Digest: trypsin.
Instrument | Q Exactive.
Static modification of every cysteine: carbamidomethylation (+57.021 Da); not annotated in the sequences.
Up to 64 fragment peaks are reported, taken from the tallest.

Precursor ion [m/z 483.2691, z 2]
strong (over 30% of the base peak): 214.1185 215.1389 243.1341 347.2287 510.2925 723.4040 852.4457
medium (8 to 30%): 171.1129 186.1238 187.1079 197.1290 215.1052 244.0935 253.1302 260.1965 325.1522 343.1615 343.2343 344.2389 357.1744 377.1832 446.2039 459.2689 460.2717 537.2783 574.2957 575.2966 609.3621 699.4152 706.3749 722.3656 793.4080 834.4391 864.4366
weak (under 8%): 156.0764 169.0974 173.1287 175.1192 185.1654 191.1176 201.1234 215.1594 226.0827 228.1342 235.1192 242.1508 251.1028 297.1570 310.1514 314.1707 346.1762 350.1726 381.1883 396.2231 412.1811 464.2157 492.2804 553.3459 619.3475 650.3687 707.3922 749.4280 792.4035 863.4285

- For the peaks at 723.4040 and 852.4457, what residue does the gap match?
  The distance between the peaks is 129.0417, which fits the residue mass of glutamate (E), 129.0426.

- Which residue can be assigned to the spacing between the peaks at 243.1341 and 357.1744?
  Measured gap 114.0403 versus residue mass 114.0429: a match to asparagine (N).

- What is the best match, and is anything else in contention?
  IENVYSLK
Chance of being right: 99%
Competing matches: none in contention

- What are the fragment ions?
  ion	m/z
int SL-CO	173.1287
int NV-CO	186.1238
int SL	201.1234
int NV	214.1185
a(2)	215.1389
int EN-H2O	226.0827
b(2)	243.1341
int EN	244.0935
int YS	251.1028
y(2)	260.1965
int ENV-H2O	325.1522
int ENV	343.1615
y(3)	347.2287
int VYS	350.1726
b(3)	357.1744
int NVY	377.1832
int NVYS	464.2157
y(4)-H2O	492.2804
y(4)	510.2925
y(5)	609.3621
y(6)-NH3	706.3749
y(6)	723.4040
y(7)-H2O	834.4391
y(7)	852.4457

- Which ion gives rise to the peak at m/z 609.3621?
  m/z 609.3621 is y(5): the last 5 residues (VYSLK), charge 1+.